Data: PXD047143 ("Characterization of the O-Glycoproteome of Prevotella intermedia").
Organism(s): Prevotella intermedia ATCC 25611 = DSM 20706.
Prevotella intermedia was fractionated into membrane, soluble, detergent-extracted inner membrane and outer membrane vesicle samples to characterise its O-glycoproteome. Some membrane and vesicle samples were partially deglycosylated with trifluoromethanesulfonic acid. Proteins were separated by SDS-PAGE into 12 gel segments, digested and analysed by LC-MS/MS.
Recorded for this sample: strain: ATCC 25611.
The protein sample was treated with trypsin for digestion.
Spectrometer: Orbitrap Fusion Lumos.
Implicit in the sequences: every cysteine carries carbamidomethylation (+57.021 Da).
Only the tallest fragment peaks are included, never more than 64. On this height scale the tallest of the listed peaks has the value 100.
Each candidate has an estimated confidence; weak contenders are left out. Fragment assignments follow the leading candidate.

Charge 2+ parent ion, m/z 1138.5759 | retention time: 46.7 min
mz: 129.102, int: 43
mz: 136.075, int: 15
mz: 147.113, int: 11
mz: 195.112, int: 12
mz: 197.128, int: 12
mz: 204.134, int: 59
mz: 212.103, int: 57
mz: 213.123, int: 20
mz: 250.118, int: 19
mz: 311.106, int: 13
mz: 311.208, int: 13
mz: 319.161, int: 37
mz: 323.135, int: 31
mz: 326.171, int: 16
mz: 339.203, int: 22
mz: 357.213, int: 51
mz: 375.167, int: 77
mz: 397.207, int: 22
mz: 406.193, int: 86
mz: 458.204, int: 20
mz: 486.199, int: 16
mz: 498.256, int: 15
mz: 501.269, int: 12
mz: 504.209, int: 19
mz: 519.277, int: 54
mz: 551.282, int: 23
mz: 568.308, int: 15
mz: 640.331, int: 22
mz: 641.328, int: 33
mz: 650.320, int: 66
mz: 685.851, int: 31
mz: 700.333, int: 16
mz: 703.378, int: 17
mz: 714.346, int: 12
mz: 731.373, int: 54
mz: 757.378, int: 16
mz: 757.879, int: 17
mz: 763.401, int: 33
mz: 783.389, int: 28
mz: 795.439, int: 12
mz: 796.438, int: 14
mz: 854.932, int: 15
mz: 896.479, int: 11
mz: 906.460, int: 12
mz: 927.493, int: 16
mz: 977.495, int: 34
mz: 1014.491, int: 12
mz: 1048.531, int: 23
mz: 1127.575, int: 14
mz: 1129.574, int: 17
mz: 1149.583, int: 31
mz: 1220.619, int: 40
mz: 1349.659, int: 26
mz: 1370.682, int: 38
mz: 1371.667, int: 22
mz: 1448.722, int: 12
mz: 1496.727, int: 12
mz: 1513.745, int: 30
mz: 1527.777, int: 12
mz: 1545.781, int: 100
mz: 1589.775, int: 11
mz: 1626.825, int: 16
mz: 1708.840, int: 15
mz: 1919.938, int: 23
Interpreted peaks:
ion	m/z
y1-H2O	129.10
imm. Y	136.08
y1	147.11
internal PV	197.13
y2	204.13
internal PN	212.10
y3	319.16
internal VEP	326.17
b3-H2O	339.20
b3	357.21
internal PNY	375.17
internal PVEA	397.21
y4	406.19
internal PVEAT	498.26
y5-H2O	501.27
internal EPNY	504.21
y5	519.28
b5-NH3	551.28
b5	568.31
b12-H2O 2+	641.33
y6	650.32
b13 2+	685.85
internal PNYPVE	700.33
a6	703.38
b6-NH3	714.35
b6	731.37
b14 2+	757.38
b14 2+ isotope	757.88
y7	763.40
y16 2+	854.93
y8	906.46
b8	927.49
y9	977.50
y10	1048.53
b10	1127.58
precursor-H2O 2+	1129.57
y11	1149.58
y12	1220.62
y13	1349.66
b13	1370.68
y14	1448.72
b14-NH3	1496.73
b14	1513.75
y15-H2O	1527.78
y15	1545.78
b15	1626.83
y16	1708.84
y18	1919.94
Best hit: KVEPNYPVEATAAE(+14.02)IMLSDGK
Estimated probability: 90%
Modified residues: methylation on E14
Monoisotopic mass: 2275.1406 Da
Error: -1.5 ppm
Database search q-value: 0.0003
Measured neutral mass: 2275.137 Da